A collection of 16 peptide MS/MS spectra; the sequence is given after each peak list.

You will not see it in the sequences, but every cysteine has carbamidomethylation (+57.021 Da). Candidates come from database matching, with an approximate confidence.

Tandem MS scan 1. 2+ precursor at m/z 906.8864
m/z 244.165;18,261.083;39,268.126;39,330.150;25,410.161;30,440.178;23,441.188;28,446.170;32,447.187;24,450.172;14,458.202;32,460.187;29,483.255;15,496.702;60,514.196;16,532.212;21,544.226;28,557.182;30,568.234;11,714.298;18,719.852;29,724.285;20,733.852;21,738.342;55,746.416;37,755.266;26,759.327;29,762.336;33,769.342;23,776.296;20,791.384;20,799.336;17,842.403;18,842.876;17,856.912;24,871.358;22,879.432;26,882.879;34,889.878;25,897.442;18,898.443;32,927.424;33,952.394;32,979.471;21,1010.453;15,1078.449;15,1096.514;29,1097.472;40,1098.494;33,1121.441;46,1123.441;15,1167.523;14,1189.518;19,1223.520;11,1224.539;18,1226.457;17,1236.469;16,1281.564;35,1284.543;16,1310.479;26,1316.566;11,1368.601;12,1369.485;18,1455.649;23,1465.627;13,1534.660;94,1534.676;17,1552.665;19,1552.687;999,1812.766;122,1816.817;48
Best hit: MEPSSGGASMSTEETSPK
Confidence: 99%
Calculated mass: 1811.7553 Da
Explained peaks: 244.165 (y2) | 330.150 (a3) | 514.196 (b5-H2O) | 532.212 (b5) | 791.384 (y7) | 1123.441 (b12) | 1167.523 (y11) | 1224.539 (y12) | 1281.564 (y13) | 1368.601 (y14) | 1455.649 (y15) | 1534.676 (y16-H2O) | 1552.687 (y16) | 1812.766 (parent)

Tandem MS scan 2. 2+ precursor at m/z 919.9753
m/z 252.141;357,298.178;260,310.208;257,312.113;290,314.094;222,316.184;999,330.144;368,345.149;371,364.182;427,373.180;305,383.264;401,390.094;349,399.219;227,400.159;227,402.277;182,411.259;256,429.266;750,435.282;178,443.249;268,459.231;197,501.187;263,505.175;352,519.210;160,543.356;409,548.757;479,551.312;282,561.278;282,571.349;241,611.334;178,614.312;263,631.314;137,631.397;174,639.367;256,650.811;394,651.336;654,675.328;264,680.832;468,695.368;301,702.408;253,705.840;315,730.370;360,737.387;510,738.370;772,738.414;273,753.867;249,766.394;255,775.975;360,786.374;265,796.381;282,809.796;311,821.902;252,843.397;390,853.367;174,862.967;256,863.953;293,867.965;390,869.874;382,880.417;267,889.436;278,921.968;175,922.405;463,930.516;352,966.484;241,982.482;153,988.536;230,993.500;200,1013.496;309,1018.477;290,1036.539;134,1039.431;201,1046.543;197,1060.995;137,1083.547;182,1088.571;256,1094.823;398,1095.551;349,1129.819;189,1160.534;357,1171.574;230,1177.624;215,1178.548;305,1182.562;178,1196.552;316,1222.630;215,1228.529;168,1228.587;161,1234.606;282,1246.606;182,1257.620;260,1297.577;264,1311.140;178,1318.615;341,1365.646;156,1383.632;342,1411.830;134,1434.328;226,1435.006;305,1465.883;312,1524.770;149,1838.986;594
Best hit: TITLLDESDISNYLNK
Confidence: 90%
Calculated mass: 1837.9309 Da
Explained peaks: 298.178 (b3-H2O) | 316.184 (b3) | 411.259 (b4-H2O) | 429.266 (b4) | 639.367 (b6-H2O) | 651.336 (y5) | 705.840 (y12^2) | 738.370 (y6) | 753.867 (y13-NH3^2) | 966.484 (y8) | 1083.547 (b10-H2O) | 1182.562 (y10) | 1297.577 (y11)

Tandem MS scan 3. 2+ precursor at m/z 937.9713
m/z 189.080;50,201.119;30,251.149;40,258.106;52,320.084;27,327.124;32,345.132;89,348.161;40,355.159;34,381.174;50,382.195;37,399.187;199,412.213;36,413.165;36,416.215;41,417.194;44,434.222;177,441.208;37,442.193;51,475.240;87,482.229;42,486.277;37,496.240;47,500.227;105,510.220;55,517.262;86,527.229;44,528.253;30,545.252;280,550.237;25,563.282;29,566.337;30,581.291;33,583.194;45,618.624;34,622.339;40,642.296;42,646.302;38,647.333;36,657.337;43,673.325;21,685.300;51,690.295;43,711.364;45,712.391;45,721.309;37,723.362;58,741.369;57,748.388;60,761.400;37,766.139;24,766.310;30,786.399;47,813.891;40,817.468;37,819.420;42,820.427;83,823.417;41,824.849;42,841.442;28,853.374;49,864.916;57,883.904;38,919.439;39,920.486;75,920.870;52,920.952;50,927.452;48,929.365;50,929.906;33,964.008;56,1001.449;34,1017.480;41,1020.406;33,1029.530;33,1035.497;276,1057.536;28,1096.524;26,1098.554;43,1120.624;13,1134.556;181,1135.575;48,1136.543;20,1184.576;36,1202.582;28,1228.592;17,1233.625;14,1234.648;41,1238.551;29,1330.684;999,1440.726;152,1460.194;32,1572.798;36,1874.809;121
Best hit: SLSEQPVVDTATATEQAK
Confidence: 99%
Calculated mass: 1873.9269 Da
Explained peaks: 201.119 (b2) | 258.106 (internal-EQ) | 355.159 (internal-EQP) | 399.187 (b4-H2O) | 417.194 (b4) | 442.193 (internal-SEQP) | 475.240 (y4) | 517.262 (a5) | 545.252 (b5) | 642.296 (b6) | 647.333 (y6) | 657.337 (y13-NH3^2) | 723.362 (b7-H2O) | 741.369 (b7) | 748.388 (y7) | 819.420 (y8) | 823.417 (b8-NH3) | 920.486 (y9) | 1017.480 (y10-H2O) | 1035.497 (y10) | 1134.556 (y11) | 1228.592 (b12) | 1233.625 (y12) | 1330.684 (y13) | 1440.726 (y14-H2O)

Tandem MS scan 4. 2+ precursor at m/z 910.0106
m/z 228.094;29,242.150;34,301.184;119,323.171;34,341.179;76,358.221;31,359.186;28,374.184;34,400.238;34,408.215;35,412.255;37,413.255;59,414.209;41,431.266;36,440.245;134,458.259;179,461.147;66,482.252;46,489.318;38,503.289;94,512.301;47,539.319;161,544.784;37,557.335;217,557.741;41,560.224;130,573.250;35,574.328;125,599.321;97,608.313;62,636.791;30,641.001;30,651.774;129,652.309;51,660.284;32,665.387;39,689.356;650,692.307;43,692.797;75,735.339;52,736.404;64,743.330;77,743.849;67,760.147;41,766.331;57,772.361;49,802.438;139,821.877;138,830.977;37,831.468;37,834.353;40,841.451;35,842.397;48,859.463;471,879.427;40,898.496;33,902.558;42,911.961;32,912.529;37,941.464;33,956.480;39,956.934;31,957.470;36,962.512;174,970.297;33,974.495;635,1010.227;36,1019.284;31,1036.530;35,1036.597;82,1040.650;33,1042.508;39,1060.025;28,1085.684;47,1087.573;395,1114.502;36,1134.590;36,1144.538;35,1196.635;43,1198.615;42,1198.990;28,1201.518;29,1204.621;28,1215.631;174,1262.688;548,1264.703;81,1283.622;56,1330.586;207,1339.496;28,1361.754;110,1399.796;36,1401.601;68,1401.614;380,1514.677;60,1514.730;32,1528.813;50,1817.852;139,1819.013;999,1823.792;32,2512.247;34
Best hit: GTSIVVPEPLHFQLPGK
Confidence: 90%
Calculated mass: 1818.0040 Da
Explained peaks: 228.094 (b3-H2O) | 301.184 (y3) | 341.179 (b4-H2O) | 359.186 (b4) | 440.245 (b5-H2O) | 458.259 (b5) | 539.319 (b6-H2O) | 557.335 (b6) | 830.977 (y15^2) | 1036.597 (y9) | 1262.688 (y11) | 1361.754 (y12) | 1819.013 (parent)

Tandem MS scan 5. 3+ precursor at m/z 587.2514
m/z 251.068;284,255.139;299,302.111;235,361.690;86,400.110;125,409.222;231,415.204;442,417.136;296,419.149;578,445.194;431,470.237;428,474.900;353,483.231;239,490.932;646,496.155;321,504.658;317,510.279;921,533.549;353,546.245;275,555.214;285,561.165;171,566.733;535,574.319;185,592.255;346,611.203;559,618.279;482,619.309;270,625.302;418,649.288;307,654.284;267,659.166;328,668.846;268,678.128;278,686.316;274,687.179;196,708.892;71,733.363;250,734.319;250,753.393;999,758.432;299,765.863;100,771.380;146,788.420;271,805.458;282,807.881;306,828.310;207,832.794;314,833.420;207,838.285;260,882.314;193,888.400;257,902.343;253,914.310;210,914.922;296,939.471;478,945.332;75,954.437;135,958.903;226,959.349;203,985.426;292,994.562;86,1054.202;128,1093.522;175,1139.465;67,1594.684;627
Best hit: M(ox)QEWDDWKDTHPR
Confidence: 90%
Calculated mass: 1758.7420 Da
Explained peaks: 255.139 (y2-NH3) | 409.222 (y3) | 417.136 (internal-WDD) | 470.237 (y7^2) | 510.279 (y4) | 625.302 (y5) | 734.319 (y11-NH3^2) | 753.393 (y6) | 939.471 (y7) | 1594.684 (y12-H2O)

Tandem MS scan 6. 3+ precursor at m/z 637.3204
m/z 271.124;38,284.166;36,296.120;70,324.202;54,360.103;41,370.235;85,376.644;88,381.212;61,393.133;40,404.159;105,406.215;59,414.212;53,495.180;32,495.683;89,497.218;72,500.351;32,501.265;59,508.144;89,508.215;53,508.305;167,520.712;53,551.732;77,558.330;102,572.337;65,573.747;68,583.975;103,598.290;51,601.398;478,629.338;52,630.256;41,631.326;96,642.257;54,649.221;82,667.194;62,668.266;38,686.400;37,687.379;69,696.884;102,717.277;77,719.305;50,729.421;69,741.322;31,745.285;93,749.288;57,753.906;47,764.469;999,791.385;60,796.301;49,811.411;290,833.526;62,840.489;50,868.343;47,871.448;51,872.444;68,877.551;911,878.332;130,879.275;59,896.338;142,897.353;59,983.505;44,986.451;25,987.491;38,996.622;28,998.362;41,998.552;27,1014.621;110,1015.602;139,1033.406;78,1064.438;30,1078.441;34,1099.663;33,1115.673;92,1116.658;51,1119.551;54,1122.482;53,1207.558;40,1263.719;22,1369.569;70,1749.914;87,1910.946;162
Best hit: CKDDEFTHLYTLIVR
Confidence: 90%
Calculated mass: 1908.9404 Da
Explained peaks: 271.124 (b2-H2O) | 360.103 (internal-DDE) | 404.159 (b3) | 414.212 (internal-HLY) | 500.351 (y4) | 558.330 (y9^2) | 573.747 (b9^2) | 583.975 (y14^3) | 601.398 (y5) | 631.326 (parent-H2O^3) | 687.379 (y11-H2O^2) | 753.906 (y12^2) | 764.469 (y6) | 811.411 (y13^2) | 877.551 (y7) | 878.332 (b7-H2O) | 896.338 (b7) | 1014.621 (y8) | 1033.406 (b8) | 1115.673 (y9) | 1749.914 (y14)

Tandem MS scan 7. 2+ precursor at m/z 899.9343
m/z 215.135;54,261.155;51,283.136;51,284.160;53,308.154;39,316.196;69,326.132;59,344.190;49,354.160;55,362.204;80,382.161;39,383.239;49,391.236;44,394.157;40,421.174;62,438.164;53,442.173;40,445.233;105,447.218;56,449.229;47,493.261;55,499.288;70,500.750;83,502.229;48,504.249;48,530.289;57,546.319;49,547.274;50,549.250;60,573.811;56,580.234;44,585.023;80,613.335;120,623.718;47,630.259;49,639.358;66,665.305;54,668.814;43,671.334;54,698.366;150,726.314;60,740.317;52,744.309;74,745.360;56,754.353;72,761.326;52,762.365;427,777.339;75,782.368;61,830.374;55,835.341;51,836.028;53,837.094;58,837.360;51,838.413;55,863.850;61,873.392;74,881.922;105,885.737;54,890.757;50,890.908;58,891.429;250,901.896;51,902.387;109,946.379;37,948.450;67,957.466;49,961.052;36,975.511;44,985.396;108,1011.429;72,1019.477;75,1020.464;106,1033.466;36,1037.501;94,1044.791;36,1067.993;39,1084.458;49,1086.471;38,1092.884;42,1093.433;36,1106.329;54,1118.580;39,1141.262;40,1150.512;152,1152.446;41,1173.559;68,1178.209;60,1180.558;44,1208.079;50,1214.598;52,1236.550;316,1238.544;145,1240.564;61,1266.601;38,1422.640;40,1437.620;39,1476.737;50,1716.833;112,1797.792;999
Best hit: FLTTVSMEQPEM(ox)LEK
Confidence: 99%
Calculated mass: 1797.8529 Da
Explained peaks: 261.155 (b2) | 344.190 (b3-H2O) | 362.204 (b3) | 665.305 (y5) | 668.814 (y11^2) | 698.366 (y6-CH4SO) | 762.365 (y6) | 873.392 (y7-NH3) | 891.429 (parent-NH3^2) | 1019.477 (y8) | 1020.464 (b9-NH3) | 1037.501 (b9) | 1150.512 (y9)

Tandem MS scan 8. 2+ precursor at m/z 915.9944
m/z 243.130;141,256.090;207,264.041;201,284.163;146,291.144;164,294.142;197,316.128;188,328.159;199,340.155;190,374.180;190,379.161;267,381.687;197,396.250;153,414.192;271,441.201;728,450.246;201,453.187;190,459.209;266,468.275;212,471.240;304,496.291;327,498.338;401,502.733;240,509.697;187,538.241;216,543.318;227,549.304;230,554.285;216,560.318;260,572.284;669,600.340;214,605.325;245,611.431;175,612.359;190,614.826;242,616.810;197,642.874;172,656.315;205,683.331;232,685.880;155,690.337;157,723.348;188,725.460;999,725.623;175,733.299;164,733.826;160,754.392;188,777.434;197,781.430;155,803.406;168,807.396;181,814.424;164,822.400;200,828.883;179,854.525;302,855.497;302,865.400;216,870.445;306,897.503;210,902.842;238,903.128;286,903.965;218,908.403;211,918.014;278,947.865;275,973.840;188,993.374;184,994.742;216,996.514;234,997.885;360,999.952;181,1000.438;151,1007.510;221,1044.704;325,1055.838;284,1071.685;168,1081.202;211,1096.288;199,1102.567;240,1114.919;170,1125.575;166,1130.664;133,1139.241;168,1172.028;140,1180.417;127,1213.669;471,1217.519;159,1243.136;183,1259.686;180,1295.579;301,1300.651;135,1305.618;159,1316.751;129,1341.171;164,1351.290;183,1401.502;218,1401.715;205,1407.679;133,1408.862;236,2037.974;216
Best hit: ELSEIEYIENLPILR
Confidence: 99%
Calculated mass: 1829.9775 Da
Explained peaks: 243.130 (b2) | 441.201 (b4-H2O) | 459.209 (b4) | 498.338 (y4) | 554.285 (b5-H2O) | 572.284 (b5) | 611.431 (y5) | 683.331 (b6-H2O) | 725.460 (y6) | 854.525 (y7) | 1130.664 (y9) | 1259.686 (y10)

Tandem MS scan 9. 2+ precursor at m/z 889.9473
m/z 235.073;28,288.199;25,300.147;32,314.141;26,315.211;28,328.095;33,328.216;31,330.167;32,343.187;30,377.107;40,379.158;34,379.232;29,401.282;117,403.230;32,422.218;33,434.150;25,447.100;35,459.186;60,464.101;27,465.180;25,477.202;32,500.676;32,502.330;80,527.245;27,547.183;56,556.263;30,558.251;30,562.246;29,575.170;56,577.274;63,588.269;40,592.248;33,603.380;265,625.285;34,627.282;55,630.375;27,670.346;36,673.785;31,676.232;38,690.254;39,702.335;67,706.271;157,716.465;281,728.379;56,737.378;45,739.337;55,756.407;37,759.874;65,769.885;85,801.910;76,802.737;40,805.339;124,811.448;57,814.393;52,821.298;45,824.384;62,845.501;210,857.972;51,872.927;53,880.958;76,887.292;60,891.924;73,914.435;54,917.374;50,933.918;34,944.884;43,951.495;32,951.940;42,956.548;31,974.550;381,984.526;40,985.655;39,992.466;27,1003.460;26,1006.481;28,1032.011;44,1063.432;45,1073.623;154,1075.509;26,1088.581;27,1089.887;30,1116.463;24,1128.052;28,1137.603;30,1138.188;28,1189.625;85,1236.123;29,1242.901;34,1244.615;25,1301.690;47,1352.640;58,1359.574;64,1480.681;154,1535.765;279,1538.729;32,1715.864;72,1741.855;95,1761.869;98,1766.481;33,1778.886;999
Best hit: LESM(ox)NDVEELTTLLR
Confidence: 99%
Calculated mass: 1777.8768 Da
Explained peaks: 288.199 (y2) | 330.167 (b3) | 401.282 (y3) | 459.186 (b4-H2O) | 477.202 (b4) | 502.330 (y4) | 527.245 (b5-CH4SO) | 603.380 (y5) | 706.271 (b6) | 716.465 (y6) | 759.874 (y13-H2O^2) | 805.339 (b7) | 824.384 (y14-H2O^2) | 845.501 (y7) | 917.374 (b8-NH3) | 956.548 (y8-H2O) | 974.550 (y8) | 1063.432 (b9) | 1073.623 (y9) | 1778.886 (parent)

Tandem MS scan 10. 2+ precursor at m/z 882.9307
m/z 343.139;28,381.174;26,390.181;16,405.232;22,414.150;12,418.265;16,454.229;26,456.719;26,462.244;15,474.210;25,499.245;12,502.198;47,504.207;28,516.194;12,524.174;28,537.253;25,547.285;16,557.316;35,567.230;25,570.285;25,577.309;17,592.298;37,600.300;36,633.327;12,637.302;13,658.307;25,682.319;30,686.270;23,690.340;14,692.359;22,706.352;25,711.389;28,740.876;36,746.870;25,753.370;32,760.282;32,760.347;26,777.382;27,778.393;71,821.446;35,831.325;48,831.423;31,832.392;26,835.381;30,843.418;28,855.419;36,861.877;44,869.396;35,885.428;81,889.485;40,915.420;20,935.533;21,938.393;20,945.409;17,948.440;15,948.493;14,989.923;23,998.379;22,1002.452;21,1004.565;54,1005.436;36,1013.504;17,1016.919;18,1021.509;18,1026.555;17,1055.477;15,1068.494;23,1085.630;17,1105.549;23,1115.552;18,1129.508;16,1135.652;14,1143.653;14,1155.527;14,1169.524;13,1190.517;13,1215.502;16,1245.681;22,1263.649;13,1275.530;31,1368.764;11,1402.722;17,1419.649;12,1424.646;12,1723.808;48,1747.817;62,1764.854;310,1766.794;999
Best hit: NSYHEEALELAAYVR
Confidence: 90%
Calculated mass: 1763.8479 Da
Explained peaks: 502.198 (b4) | 760.282 (b6) | 821.446 (y7) | 831.325 (b7) | 1169.524 (b10-NH3) | 1263.649 (y11)

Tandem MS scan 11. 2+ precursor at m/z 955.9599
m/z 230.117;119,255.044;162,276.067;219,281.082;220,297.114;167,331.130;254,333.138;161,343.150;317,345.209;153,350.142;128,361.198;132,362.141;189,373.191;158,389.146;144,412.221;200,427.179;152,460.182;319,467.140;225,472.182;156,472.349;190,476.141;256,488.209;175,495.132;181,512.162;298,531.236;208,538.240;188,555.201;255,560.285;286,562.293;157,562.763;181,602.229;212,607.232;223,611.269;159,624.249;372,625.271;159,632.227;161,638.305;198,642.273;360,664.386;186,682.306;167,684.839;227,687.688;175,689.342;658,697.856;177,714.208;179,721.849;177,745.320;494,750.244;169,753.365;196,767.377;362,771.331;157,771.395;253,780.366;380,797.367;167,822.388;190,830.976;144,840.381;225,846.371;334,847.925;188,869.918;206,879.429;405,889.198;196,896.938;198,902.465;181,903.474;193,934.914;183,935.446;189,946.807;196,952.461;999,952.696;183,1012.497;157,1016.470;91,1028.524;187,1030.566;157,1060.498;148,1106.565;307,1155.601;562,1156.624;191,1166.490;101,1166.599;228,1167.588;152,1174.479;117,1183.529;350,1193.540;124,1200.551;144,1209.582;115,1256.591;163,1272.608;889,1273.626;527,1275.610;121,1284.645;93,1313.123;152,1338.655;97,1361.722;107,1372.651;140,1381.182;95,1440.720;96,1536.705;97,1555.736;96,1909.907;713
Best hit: AADVDCLTLGQYMQPTK
Confidence: 90%
Calculated mass: 1909.8914 Da
Explained peaks: 230.117 (a3) | 345.209 (y3) | 632.227 (b6) | 745.320 (b7) | 767.377 (y6) | 846.371 (b8) | 935.446 (y8-NH3) | 952.461 (y8) | 1016.470 (b10) | 1166.599 (y10) | 1536.705 (y13-H2O)

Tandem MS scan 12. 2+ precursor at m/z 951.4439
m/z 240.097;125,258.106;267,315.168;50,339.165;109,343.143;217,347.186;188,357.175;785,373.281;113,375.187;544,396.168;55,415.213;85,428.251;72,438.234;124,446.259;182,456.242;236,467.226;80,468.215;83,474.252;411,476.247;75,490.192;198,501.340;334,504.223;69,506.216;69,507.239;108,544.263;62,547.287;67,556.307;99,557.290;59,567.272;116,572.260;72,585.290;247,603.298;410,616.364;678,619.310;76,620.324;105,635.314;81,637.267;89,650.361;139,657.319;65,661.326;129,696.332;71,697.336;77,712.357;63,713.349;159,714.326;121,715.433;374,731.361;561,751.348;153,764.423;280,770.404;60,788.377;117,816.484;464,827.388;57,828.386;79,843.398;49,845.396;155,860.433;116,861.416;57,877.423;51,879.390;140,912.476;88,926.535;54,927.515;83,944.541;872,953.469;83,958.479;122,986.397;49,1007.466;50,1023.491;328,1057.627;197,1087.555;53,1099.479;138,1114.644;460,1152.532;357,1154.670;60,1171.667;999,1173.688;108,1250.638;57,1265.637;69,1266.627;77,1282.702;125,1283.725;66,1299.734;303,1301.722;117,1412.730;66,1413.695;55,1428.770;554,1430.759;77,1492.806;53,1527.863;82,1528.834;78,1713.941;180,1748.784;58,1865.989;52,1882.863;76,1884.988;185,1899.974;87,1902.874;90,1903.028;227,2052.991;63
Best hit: MTQEFLEYQANWDVK
Confidence: 90%
Calculated mass: 1900.8665 Da
Explained peaks: 343.143 (b3-H2O) | 490.192 (b4) | 547.287 (y4) | 637.267 (b5) | 661.326 (y5) | 843.398 (y7-NH3) | 860.433 (y7) | 877.423 (y14-NH3^2) | 879.390 (b7) | 1023.491 (y8) | 1152.532 (y9) | 1265.637 (y10)

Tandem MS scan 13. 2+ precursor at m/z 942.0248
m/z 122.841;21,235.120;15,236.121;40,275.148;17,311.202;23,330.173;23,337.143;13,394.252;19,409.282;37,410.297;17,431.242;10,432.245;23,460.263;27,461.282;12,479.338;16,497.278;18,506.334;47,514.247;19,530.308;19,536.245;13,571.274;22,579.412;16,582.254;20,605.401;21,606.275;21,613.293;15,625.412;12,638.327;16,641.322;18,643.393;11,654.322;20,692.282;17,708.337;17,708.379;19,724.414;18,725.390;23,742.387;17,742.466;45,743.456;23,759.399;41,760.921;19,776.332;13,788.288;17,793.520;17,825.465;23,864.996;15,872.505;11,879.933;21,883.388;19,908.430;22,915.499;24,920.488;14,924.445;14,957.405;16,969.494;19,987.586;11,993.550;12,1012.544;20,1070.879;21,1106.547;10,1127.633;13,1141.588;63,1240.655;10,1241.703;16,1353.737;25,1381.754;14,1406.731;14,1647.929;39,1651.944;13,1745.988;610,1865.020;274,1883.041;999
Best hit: HPPVVLVPGDLGNQLEAK
Confidence: 90%
Calculated mass: 1882.0312 Da
Explained peaks: 235.120 (b2) | 409.282 (internal-PVVL) | 431.242 (b4) | 497.278 (b10-H2O^2) | 506.334 (internal-PPVVL) | 530.308 (b5) | 605.401 (internal-PPVVLV) | 643.393 (b6) | 742.466 (b7) | 759.399 (y7) | 969.494 (y9-H2O) | 993.550 (b10-H2O) | 1141.588 (y11) | 1240.655 (y12) | 1353.737 (y13) | 1406.731 (b14-NH3) | 1745.988 (y17) | 1883.041 (parent)

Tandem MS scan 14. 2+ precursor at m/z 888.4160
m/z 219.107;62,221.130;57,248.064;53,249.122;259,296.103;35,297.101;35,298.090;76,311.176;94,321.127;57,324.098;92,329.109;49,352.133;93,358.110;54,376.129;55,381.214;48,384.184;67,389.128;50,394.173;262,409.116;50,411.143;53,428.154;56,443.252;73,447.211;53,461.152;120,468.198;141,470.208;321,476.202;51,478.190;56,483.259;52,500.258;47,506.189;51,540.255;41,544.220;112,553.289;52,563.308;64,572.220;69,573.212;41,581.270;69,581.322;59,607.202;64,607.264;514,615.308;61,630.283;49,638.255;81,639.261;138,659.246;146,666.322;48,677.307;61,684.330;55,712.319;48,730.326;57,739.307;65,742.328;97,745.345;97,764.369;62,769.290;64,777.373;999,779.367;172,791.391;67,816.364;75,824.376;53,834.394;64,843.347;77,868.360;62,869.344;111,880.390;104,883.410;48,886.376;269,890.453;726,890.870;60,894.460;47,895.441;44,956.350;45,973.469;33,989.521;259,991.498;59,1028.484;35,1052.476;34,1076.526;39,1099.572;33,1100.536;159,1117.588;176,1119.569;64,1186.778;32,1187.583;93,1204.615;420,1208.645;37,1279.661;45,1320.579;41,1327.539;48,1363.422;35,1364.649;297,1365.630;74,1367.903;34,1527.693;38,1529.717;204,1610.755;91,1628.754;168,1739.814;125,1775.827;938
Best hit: FTYCSQVLGLHCYK
Confidence: 99%
Calculated mass: 1774.8171 Da
Explained peaks: 221.130 (a2) | 249.122 (b2) | 376.129 (internal-CSQ) | 384.184 (a3) | 394.173 (b3-H2O) | 470.208 (y3) | 544.220 (a4) | 572.220 (b4) | 607.264 (y4) | 659.246 (b5) | 764.369 (y12^2) | 769.290 (b6-H2O) | 777.373 (y6) | 868.360 (b7-H2O) | 869.344 (b7-NH3) | 886.376 (b7) | 890.453 (y7) | 989.521 (y8) | 1100.536 (y9-NH3) | 1117.588 (y9) | 1187.583 (y10-NH3) | 1204.615 (y10) | 1364.649 (y11) | 1527.693 (y12) | 1610.755 (y13-H2O) | 1628.754 (y13) | 1775.827 (parent)

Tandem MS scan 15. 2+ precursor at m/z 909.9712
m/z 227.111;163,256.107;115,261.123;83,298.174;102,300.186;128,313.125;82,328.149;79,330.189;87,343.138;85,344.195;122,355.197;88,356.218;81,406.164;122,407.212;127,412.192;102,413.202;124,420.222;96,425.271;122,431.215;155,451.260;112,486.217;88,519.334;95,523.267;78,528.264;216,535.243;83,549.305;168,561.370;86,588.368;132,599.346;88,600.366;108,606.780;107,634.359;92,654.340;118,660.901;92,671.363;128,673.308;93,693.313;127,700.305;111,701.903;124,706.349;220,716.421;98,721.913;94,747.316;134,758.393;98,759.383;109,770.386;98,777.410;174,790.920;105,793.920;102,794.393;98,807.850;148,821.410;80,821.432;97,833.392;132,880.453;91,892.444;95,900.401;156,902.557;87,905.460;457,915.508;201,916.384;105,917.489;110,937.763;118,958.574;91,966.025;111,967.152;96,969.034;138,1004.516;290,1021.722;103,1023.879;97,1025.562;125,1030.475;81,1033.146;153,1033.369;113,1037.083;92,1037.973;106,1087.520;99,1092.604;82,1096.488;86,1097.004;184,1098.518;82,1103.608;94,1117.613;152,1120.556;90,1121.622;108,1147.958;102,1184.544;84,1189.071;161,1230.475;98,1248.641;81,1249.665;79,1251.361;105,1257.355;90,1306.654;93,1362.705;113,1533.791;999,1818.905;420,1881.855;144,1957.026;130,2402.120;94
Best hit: DGLPTSELTQVEAMVTK
Confidence: 90%
Calculated mass: 1817.9081 Da
Explained peaks: 549.305 (y5) | 700.305 (b7) | 758.393 (y14-H2O^2) | 777.410 (y7) | 905.460 (y8) | 1248.641 (y11) | 1533.791 (y14) | 1818.905 (parent)

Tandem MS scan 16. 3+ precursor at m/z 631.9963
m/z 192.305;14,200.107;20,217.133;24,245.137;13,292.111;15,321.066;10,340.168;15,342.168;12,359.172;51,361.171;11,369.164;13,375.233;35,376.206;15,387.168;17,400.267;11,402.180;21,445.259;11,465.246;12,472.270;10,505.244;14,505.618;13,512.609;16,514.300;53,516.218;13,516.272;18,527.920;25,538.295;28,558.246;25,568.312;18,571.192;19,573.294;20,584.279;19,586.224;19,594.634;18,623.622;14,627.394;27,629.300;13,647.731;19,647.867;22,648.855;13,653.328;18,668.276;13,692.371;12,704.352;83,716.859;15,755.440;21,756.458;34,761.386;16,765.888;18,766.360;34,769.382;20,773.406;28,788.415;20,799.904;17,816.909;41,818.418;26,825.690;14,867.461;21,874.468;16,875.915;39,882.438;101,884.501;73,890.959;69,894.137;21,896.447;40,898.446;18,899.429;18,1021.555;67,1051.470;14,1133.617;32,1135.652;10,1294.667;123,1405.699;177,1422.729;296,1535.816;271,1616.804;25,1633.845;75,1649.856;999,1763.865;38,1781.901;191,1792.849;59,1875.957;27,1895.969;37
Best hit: LMNLQCIHEQLNRPK
Confidence: 99%
Calculated mass: 1892.9713 Da
Explained peaks: 217.133 (a2) | 359.172 (b3) | 400.267 (y3) | 402.180 (internal-LQC) | 512.609 (y12^3) | 627.394 (y5) | 816.909 (b13-H2O^2) | 867.461 (y7-NH3) | 882.438 (y14-NH3^2) | 884.501 (y7) | 890.959 (y14^2) | 1021.555 (y8) | 1294.667 (y10) | 1405.699 (y11-NH3) | 1422.729 (y11) | 1535.816 (y12) | 1649.856 (y13) | 1763.865 (y14-NH3)

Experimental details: Material from Mus musculus was analysed. Digestion: trypsin. Instrument of acquisition: timsTOF Pro. Multiply charged fragments may be listed at their singly charged m/z, since the data were charge-deconvoluted.